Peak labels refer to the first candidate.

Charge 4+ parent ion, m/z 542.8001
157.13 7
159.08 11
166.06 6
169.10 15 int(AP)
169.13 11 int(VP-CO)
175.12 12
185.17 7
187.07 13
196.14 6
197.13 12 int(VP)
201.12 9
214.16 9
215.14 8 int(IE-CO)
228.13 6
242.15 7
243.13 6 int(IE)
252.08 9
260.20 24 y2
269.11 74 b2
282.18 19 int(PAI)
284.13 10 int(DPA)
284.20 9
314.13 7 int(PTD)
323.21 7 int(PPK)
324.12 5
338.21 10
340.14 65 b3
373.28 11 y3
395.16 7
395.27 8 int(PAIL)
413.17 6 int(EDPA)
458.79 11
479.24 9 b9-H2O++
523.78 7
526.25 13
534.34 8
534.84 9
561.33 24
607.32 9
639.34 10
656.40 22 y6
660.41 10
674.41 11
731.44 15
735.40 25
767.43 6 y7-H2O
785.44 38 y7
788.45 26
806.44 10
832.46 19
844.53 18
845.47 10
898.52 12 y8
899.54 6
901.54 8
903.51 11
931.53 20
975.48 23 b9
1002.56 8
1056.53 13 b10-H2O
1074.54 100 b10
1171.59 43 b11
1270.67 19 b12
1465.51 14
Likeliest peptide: MHAPPKPTDVPVIEDPAILK
Reliability: very high
PTMs: none
Chemical formula: C99H162N24O28S
Monoisotopic mass: 2167.1711 Da
Error: +0.1 ppm
Matched intensity: 57%
Bond coverage: 10 of 19
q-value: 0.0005
Organism: Sordaria macrospora
Order taken from the database: M1-H2, P4-D9, D15-A17, L19-K20

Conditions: Sample organism: Sordaria macrospora. Recorded for this sample: material: mycelium; medium: Sordaria Westergaard's medium with 50 nM biotin and 40 mg/L arginine; time: 4 days growth; treatment: biotin boost 10 µM, 30 min; extract: biotin affinity purification (Strep-Tactin). Cleaved with trypsin. The mass spectrometer was Q Exactive HF. Fragment m/z values are singly charged equivalents where a charge could be assigned, and as recorded otherwise.